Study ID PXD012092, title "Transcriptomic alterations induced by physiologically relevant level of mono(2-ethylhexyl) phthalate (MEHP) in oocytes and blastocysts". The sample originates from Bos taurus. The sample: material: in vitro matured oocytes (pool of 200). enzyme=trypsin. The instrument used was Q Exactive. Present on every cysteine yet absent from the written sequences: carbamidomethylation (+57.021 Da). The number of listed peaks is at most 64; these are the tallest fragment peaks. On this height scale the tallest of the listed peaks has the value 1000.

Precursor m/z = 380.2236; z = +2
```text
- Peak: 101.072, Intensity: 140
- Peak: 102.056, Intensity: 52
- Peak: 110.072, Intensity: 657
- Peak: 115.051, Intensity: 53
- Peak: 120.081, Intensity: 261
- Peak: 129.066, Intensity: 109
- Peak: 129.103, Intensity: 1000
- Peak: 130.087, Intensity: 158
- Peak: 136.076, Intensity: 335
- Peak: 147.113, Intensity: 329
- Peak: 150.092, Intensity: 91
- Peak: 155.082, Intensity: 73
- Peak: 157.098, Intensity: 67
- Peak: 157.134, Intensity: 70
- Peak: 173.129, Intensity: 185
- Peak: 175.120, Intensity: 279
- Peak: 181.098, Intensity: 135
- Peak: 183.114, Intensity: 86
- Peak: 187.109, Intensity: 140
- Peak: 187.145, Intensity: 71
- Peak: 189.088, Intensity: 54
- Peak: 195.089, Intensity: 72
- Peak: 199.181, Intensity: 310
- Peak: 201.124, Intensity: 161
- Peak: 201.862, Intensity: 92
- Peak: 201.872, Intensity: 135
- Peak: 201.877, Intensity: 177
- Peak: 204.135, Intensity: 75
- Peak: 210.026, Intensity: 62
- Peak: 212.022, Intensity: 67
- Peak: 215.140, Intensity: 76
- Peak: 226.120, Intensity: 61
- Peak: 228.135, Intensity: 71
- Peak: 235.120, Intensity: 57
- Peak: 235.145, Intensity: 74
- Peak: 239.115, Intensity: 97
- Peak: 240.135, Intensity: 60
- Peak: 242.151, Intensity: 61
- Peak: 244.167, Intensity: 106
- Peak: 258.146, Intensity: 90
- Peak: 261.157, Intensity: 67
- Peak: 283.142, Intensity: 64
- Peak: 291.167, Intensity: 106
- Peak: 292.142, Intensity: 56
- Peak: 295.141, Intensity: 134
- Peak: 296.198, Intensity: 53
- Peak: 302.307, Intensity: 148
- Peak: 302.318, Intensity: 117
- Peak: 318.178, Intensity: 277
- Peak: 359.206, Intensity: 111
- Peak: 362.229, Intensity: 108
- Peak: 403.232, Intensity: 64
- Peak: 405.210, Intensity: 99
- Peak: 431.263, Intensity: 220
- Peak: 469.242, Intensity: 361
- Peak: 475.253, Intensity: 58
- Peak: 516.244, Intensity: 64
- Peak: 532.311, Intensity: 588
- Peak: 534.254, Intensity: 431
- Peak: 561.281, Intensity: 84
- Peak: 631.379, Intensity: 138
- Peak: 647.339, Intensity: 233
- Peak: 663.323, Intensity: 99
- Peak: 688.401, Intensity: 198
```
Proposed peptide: AGVTLGNK
Assignment confidence: confident, 99%
Mods: none; Theoretical neutral mass: 758.4287 Da; Precursor error: +5.3 ppm; Matched intensity: 33%; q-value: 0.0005; Measured neutral mass: 758.433 Da; Order taken from the database: none
Peak assignments:
```text
- Peak: 101.072, Intensity: 140 a2
- Peak: 102.056, Intensity: 52 ?
- Peak: 110.072, Intensity: 657 ?
- Peak: 115.051, Intensity: 53 ?
- Peak: 120.081, Intensity: 261 ?
- Peak: 129.066, Intensity: 109 b2
- Peak: 129.103, Intensity: 1000 y1-H2O
- Peak: 130.087, Intensity: 158 y1-NH3
- Peak: 136.076, Intensity: 335 ?
- Peak: 147.113, Intensity: 329 y1
- Peak: 150.092, Intensity: 91 ?
- Peak: 155.082, Intensity: 73 ?
- Peak: 157.098, Intensity: 67 ?
- Peak: 157.134, Intensity: 70 ?
- Peak: 173.129, Intensity: 185 ?
- Peak: 175.120, Intensity: 279 ?
- Peak: 181.098, Intensity: 135 ?
- Peak: 183.114, Intensity: 86 ?
- Peak: 187.109, Intensity: 140 ?
- Peak: 187.145, Intensity: 71 ?
- Peak: 189.088, Intensity: 54 ?
- Peak: 195.089, Intensity: 72 ?
- Peak: 199.181, Intensity: 310 ?
- Peak: 201.124, Intensity: 161 ?
- Peak: 201.862, Intensity: 92 ?
- Peak: 201.872, Intensity: 135 ?
- Peak: 201.877, Intensity: 177 ?
- Peak: 204.135, Intensity: 75 ?
- Peak: 210.026, Intensity: 62 ?
- Peak: 212.022, Intensity: 67 ?
- Peak: 215.140, Intensity: 76 ?
- Peak: 226.120, Intensity: 61 ?
- Peak: 228.135, Intensity: 71 b3
- Peak: 235.120, Intensity: 57 ?
- Peak: 235.145, Intensity: 74 ?
- Peak: 239.115, Intensity: 97 ?
- Peak: 240.135, Intensity: 60 ?
- Peak: 242.151, Intensity: 61 ?
- Peak: 244.167, Intensity: 106 ?
- Peak: 258.146, Intensity: 90 y5-NH3++
- Peak: 261.157, Intensity: 67 y2
- Peak: 283.142, Intensity: 64 ?
- Peak: 291.167, Intensity: 106 ?
- Peak: 292.142, Intensity: 56 ?
- Peak: 295.141, Intensity: 134 ?
- Peak: 296.198, Intensity: 53 ?
- Peak: 302.307, Intensity: 148 ?
- Peak: 302.318, Intensity: 117 ?
- Peak: 318.178, Intensity: 277 y3
- Peak: 359.206, Intensity: 111 ?
- Peak: 362.229, Intensity: 108 ?
- Peak: 403.232, Intensity: 64 ?
- Peak: 405.210, Intensity: 99 ?
- Peak: 431.263, Intensity: 220 y4
- Peak: 469.242, Intensity: 361 ?
- Peak: 475.253, Intensity: 58 ?
- Peak: 516.244, Intensity: 64 ?
- Peak: 532.311, Intensity: 588 y5
- Peak: 534.254, Intensity: 431 ?
- Peak: 561.281, Intensity: 84 ?
- Peak: 631.379, Intensity: 138 y6
- Peak: 647.339, Intensity: 233 ?
- Peak: 663.323, Intensity: 99 ?
- Peak: 688.401, Intensity: 198 y7
```